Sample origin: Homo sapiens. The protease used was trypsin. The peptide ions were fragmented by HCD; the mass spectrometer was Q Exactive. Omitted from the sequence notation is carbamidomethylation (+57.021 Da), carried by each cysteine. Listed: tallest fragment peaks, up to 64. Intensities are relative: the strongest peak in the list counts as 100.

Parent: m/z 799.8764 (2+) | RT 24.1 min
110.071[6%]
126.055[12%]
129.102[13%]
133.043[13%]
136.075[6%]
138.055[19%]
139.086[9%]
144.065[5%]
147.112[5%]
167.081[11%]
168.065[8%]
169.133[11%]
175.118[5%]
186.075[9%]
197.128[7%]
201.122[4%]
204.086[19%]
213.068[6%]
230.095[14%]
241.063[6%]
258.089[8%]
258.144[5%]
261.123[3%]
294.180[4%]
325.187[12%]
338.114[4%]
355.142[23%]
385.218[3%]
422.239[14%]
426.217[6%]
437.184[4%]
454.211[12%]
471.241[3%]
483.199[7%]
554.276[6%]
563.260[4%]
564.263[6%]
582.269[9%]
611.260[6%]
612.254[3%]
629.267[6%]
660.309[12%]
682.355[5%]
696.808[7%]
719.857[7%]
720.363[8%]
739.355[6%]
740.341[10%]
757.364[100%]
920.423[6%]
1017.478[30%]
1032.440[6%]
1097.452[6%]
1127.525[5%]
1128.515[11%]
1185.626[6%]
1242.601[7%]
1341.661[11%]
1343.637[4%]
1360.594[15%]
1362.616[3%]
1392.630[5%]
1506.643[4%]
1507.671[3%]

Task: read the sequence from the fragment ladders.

The precursor's neutral mass is 1597.738 Da, given m/z 799.8764 and charge 2+.

Here is the y series, read from the C-terminus and starting from water plus a proton (19.018):
y1 147.112: +128.094 = K
y? 563.260: +416.148 = an unassigned stretch
y? 660.309: +97.049 = P
y? 757.364: +97.055 = P
y? 920.423: +163.059 = Y
y? 1017.478: +97.055 = P
y? 1341.661: +324.183 = an unassigned stretch
Delta (MH+ - last y): 257.08 = possibly C(+57.02) + P, or E + Q (order not shown)

b ladder, starting at 1.007 for a proton, read from the N-terminus:
b2 258.089: +257.082 = possibly C(+57.02) + P, or E + Q (order not shown)
b3 355.142: +97.053 = P
b4 454.211: +99.069 = V
b5 582.269: +128.058 = Q

Partial sequence: [257.082 Da]PVQPYPP[416.148 Da]K.

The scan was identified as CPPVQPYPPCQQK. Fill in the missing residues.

The gap of 257.082 is C[Carbamidomethyl]P, calculated 257.083.
The gap of 416.148 is C[Carbamidomethyl]QQ, calculated 416.148.
Total: 1597.738 Da calculated, 1597.738 Da from the precursor.

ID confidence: 0.99
Fragment assignments:
* 147.112 = y1 +K
* 563.260 = y4 +CQQ
* 660.309 = y5 +P
* 757.364 = y6 +P
* 920.423 = y7 +Y
* 1017.478 = y8 +P
* 1341.661 = y11 +PVQ
* 719.857 = y12++ +P
* 258.089 = b2 +CP
* 355.142 = b3 +P
* 454.211 = b4 +V
* 582.269 = b5 +Q
* 129.102 = y1-H2O
* 258.144 = y2-NH3
* 385.218 = y3-H2O
* 740.341 = y6-NH3
* 1128.515 = y9-NH3
* 564.263 = b5-H2O
* 133.043 = a1
* 230.095 = a2
* 426.217 = a4
* 554.276 = a5
* 169.133 = int. PV-CO
* 197.128 = int. PV
* 261.123 = int. PY
* 294.180 = int. PPV
* 325.187 = int. PVQ
* 422.239 = int. PPVQ
* 483.199 = int. PPCQ
* 611.260 = int. PPCQQ
* 682.355 = int. PPVQPY
* 136.075 = Imm-Y
* 720.363 = y12++ isotope